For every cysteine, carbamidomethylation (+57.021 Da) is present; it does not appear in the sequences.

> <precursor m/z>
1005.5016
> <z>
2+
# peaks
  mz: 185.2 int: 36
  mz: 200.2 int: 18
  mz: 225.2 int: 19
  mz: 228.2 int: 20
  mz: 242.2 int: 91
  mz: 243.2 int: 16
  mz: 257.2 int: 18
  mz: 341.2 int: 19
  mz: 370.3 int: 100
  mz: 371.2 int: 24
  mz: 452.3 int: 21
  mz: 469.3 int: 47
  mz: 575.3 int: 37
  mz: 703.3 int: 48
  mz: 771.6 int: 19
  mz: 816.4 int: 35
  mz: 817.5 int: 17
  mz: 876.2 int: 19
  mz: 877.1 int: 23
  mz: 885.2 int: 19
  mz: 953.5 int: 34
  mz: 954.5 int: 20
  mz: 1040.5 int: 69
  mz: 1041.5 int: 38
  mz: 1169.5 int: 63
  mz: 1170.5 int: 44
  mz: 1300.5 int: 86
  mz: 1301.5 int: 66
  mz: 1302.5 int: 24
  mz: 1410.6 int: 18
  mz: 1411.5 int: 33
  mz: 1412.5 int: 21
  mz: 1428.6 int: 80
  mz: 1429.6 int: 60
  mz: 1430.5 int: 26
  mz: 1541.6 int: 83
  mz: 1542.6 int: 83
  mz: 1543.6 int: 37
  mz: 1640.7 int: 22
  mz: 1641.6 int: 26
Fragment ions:
ion	m/z
y1 +R(+10.01)	185.2
y5	575.3
y6 +Q	703.3
y7 +I	816.4
y8 +H	953.5
y9 +S	1040.5
y10 +E	1169.5
y11 +M	1300.5
y12 +Q	1428.6
y13 +L	1541.6
y13(2+)	771.6
y14 +V	1640.7
y15(2+) +Q	885.2
b2 +LQ	242.2
b3 +Q	370.3
b4 +V	469.3
y12-18	1410.6
b2-17	225.2
b4-17	452.3
b3 isotope	371.2
y7 isotope	817.5
y8 isotope	954.5
y9 isotope	1041.5
y10 isotope	1170.5
y11 isotope	1301.5
y12 isotope	1429.6
y13 isotope	1542.6
y14 isotope	1641.6
Peptide: LQQVLQMESHIQSTSDR(+10.01) - very strong
PTMs: a heavy SILAC label on R17; Chemical formula: C76[13C]6H138N22[15N]4O30S; Precursor mass error: +0.5 ppm; Matched intensity: 83%; Cleavages seen: 12 of 16; Protein match: Importin subunit beta-1 (KPNB1, Q14974); Residues: 558-574; Residues whose order the peaks leave open: L1-Q2, S13-D16

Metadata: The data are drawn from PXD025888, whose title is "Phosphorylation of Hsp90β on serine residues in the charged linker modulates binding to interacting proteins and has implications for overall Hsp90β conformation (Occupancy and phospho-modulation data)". Taxonomy: Homo sapiens. Acquired on Orbitrap Fusion. Fragments were measured at unit resolution, so match them within 0.5 m/z.